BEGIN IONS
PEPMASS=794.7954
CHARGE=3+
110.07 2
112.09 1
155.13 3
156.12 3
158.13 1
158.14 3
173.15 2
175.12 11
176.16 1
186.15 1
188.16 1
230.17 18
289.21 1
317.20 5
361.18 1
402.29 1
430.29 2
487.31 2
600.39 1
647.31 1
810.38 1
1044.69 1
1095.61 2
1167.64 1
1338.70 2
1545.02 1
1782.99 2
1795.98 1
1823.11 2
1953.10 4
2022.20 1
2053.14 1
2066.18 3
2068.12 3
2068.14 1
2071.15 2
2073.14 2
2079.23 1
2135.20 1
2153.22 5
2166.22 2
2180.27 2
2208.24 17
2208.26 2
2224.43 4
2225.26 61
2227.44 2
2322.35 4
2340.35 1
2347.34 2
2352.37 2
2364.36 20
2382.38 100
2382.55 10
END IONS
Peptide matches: {"[TMT6plex]-SLGLSK[TMT6plex]GNK[TMT6plex]YSAQGER": "90%"}
PTMs: a TMT 6/10/11-plex tag on the N-terminus, a TMT 6/10/11-plex tag on K6 and a TMT 6/10/11-plex tag on K9; Monoisotopic mass: 2381.3635 Da; Cleavages seen: 12 of 15; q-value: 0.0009; From protein: Eukaryotic translation elongation factor 1 epsilon-1 (EEF1E1, O43324); Neutral mass: 2381.364 Da
Explained peaks: 2382.38 parent; 230.17 cleaved tag; 175.12 y1; 317.20 b1; 1953.10 y14; 2066.18 y15; 1782.99 y12; 2180.27 a15; 1338.70 y10; 2208.26 b15; 430.29 b2; 487.31 b3; 1823.11 b11; 810.38 y7; 647.31 y6; 2022.20 b13; 1044.69 b6; 289.21 a1; 600.39 b4; 112.09 imm(R-NH3); 402.29 a2; 361.18 y3; 2079.23 b14; 1167.64 y8

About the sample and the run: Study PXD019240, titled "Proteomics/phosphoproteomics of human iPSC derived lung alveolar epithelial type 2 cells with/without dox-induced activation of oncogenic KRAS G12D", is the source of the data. In terms of species, the sample is from Homo sapiens. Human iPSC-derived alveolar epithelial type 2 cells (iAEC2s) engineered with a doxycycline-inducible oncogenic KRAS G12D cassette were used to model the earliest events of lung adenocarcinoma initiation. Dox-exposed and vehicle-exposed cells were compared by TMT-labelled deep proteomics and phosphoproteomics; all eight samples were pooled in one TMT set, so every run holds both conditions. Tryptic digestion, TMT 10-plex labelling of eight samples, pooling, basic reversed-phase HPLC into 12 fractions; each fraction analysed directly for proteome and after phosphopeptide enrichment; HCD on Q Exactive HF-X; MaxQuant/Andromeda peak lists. Conditions of this sample: strain: iPSC line with NKX2-1 GFP and SFTPC tdTomato reporters; material: iPSC-derived alveolar epithelial type 2 cells; genotype: doxycycline-inducible KRAS G12D in AAVS1; extract: whole proteome; tmt mix: doxycycline vs vehicle. Protein digestion was performed with trypsin. The peptides were measured on Q Exactive HF-X. Multiply charged fragments may be listed at their singly charged m/z, since the data were charge-deconvoluted.